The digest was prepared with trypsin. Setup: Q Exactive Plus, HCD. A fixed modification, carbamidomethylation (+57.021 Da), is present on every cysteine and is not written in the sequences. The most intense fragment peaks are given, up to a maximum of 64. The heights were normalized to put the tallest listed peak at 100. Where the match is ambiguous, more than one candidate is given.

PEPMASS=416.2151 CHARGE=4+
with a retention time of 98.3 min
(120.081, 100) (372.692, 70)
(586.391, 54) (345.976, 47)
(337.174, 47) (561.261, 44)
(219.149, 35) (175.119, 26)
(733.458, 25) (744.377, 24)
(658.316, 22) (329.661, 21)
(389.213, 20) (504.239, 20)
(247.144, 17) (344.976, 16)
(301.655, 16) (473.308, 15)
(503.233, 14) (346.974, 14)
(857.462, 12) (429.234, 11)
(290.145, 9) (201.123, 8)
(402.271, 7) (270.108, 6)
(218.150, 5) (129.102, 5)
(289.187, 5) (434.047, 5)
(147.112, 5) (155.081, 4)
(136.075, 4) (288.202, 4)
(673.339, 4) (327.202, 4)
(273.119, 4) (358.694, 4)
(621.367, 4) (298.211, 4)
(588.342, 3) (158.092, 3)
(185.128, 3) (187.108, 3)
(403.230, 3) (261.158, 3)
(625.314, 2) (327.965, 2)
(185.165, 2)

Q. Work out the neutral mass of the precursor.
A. The calculation (m/z − 1.00728) × 4 returns 1660.831 Da.

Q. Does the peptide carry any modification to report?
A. No, none.

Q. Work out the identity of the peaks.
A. 120.081 imm F; 155.081 int(PG); 158.092 y1-NH3; 175.119 y1; 185.128 int(AL); 261.158 int(LF); 270.108 int(PGD); 273.119 y2-NH3; 290.145 y2; 301.655 b5²⁺; 329.661 y6²⁺; 337.174 b6²⁺; 372.692 b7²⁺; 389.213 y3; 403.230 int(AALF); 429.234 b8²⁺; 503.233 b4; 504.239 y4; 561.261 y5; 658.316 y6; 673.339 b6; 744.377 b7; 857.462 b8

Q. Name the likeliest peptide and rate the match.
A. HLDHVAALFPGDVDR (99%)

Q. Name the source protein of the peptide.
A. Glycogen phosphorylase, brain form (PYGB, P11216), residues 411 to 425.